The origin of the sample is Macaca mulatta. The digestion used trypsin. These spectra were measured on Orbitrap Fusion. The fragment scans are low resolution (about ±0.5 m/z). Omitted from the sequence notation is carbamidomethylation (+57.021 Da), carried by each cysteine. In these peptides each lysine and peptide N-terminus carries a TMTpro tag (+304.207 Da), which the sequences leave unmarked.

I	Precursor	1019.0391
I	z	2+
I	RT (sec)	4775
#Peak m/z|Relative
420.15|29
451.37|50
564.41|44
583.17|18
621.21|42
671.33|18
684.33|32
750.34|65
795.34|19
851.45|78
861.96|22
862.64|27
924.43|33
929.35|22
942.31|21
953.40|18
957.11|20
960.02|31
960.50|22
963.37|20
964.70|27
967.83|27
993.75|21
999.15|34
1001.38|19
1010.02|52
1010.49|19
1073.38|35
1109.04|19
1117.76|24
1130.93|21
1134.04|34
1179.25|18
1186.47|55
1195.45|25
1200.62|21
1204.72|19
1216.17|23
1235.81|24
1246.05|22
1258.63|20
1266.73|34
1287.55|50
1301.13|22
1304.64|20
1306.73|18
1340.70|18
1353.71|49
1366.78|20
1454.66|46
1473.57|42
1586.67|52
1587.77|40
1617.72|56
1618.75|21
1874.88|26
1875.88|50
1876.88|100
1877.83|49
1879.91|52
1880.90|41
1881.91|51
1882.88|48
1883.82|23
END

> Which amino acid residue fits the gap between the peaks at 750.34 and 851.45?
A gap of 101.11 fits threonine (T), residue mass 101.05.

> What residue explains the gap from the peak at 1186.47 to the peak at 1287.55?
Between the peaks lies a gap of 101.08, matching threonine (T), for which the residue mass is 101.05.

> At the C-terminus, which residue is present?
It is lysine (K).

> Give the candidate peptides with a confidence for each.
DYTSGNMLTGELK
Confidence: good

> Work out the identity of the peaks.
mz,ion
851.45,y5
750.34,y4
1617.72,y12
1186.47,b8
1010.02,precursor-H2O++
1586.67,b12
451.37,y1
1287.55,b9
1353.71,y10
1454.66,y11
564.41,y2
1473.57,b11
1587.77,b12 isotope
1073.38,b7
1266.73,y9
684.33,b3
420.15,b1
964.70,y6
1618.75,y12 isotope
942.31,b6
583.17,b2

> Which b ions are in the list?
b1, b2, b3, b6, b7, b8, b9, b11 and b12.

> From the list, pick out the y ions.
y1, y2, y4, y5, y6, y9, y10, y11 and y12.

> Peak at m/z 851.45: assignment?
m/z 851.45 is y5: the last 5 residues (TGELK), charge 1+.